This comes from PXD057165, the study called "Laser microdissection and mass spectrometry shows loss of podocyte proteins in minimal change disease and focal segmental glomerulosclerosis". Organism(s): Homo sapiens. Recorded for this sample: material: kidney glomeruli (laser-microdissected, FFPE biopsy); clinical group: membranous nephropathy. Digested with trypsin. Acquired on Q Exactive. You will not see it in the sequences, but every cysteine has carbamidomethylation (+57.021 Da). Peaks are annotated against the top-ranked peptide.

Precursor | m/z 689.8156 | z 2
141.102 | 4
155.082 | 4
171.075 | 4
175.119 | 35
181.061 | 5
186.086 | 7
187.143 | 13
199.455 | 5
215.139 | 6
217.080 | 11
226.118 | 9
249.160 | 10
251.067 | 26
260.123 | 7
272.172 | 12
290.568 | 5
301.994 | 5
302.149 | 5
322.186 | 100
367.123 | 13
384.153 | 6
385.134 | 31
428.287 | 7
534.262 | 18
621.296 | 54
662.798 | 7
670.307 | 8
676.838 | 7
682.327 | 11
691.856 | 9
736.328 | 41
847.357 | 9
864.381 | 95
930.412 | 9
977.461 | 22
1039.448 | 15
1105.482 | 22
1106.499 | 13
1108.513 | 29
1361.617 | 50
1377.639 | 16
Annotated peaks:
- y1 +R, 175.119
- y2 +F, 322.186
- y4 +PD, 534.262
- y5 +S, 621.296
- y6 +D, 736.328
- y7 +Q, 864.381
- y8 +I, 977.461
- y9 +E, 1106.499
- b2 +QG, 186.086
- y7-17, 847.357
- b4-18, 384.153
- b4-17, 385.134
- b10-18, 1039.448
- internal SE, 217.080
Peptide: QGSEIQDSPDFR
Match probability: 99%
Elemental formula: C57H87N17O23
Monoisotopic mass: 1377.6161 Da
Mass error: +0.4 ppm
Matched intensity: 60%
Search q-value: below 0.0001
Protein: Palladin (PALLD, Q8WX93)
Location: 477-488
Taxon: Homo sapiens
Stretches of unproven order: Q1-G2, P9-D10